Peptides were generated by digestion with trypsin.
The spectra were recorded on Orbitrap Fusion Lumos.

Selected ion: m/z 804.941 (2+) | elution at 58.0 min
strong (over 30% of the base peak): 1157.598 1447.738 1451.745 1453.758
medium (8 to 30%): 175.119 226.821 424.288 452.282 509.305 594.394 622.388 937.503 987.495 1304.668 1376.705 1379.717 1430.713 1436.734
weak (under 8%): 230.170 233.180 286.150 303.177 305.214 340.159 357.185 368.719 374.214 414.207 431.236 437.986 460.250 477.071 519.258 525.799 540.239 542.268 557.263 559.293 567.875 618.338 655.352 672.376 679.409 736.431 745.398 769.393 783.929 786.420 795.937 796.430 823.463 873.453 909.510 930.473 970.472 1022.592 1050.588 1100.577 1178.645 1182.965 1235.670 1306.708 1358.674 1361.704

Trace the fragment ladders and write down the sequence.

The neutral mass is 1607.867 Da for the 2+ precursor at m/z 804.941.

Reading from the C-terminal end, the y series starts at water plus a proton (19.018):
y1 175.119: +156.101 = R
y2 303.177: +128.058 = Q
y3 374.214: +71.037 = A
y4 431.236: +57.022 = G
y5 559.293: +128.057 = Q
y6 672.376: +113.083 = L/I
y7 786.420: +114.044 = N
y8 873.453: +87.033 = S
y9 930.473: +57.020 = G
y10 987.495: +57.022 = G
y11 1100.577: +113.082 = L/I
y12 1157.598: +57.021 = G
Difference between MH+ and the last y ion: 451.28 = F with the terminal +304.21

b ions read from the N-terminal end; the starting point is a proton (1.007):
b1 452.282: +451.275 = F with the terminal +304.21
b2 509.305: +57.023 = G
b3 622.388: +113.083 = L/I
b4 679.409: +57.021 = G
b5 736.431: +57.022 = G
b6 823.463: +87.032 = S
b7 937.503: +114.040 = N
b8 1050.588: +113.085 = L/I
b9 1178.645: +128.057 = Q
b10 1235.670: +57.025 = G
b11 1306.708: +71.038 = A
Subtract the last b ion from the whole peptide (MH+, less water): 284.16 = a gap that fits Q + R (order open)

The spectrum is assigned to [TMTpro]-FGIGGSNLQGAQR, calculated mass 1607.870 Da. Telling L from I takes more than these masses.

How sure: very high
Peak labels: 175.119 y1, 286.150 y2-NH3, 303.177 y2, 305.214 whole tag, 357.185 y3-NH3, 374.214 y3, 414.207 y4-NH3, 424.288 a1, 431.236 y4, 452.282 b1, 509.305 b2, 542.268 y5-NH3, 559.293 y5, 594.394 a3, 622.388 b3, 655.352 y6-NH3, 672.376 y6, 679.409 b4, 736.431 b5, 769.393 y7-NH3, 786.420 y7, 795.937 precursor-H2O++, 796.430 precursor-NH3++, 823.463 b6, 873.453 y8, 909.510 a7, 930.473 y9, 937.503 b7, 970.472 y10-NH3, 987.495 y10, 1022.592 a8, 1050.588 b8, 1100.577 y11, 1157.598 y12, 1178.645 b9, 1235.670 b10, 1306.708 b11